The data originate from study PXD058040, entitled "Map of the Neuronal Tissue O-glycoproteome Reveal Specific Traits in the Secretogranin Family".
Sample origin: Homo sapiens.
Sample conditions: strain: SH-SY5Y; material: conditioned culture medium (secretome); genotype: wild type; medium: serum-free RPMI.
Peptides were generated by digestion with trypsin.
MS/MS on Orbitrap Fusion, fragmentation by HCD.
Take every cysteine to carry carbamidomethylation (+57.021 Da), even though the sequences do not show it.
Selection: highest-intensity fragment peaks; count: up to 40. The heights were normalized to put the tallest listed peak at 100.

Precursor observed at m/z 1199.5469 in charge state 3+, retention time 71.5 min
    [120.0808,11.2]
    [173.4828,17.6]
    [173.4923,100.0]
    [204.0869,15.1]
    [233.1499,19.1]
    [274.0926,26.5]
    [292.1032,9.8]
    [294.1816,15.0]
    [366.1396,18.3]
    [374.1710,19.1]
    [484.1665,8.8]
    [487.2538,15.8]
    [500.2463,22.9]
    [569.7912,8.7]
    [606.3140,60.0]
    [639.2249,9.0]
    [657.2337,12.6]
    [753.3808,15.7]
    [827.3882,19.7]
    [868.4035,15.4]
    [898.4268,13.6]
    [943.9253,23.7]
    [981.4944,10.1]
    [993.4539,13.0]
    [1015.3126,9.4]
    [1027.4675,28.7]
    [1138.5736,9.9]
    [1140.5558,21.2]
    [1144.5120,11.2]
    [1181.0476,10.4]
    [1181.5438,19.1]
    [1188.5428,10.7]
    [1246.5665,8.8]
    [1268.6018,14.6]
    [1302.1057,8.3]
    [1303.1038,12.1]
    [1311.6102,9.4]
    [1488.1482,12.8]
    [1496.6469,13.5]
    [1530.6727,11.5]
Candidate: SLGQNPTEAELQDM[Oxidation]INEVDADGNGTIDFPEFLT (good)
Modified residues: oxidation on M14
Molecular formula: C153H234N38O60S
Precursor mass error: +1.1 ppm
Source protein: Calmodulin-1 (CALM1, P0DP23)
Residues: 39-71
Cleavage: one end was not made by the enzyme
Identified fragments:
y2 233.1499
y5 606.3140
y6 753.3808
y7 868.4035
y8 981.4944
b5 500.2463
b8 827.3882
b9 898.4268
b10 1027.4675
b11 1140.5558
b12 1268.6018
b14 1530.6727
FPE internal 374.1710
PEFL internal 487.2538
imm F 120.0808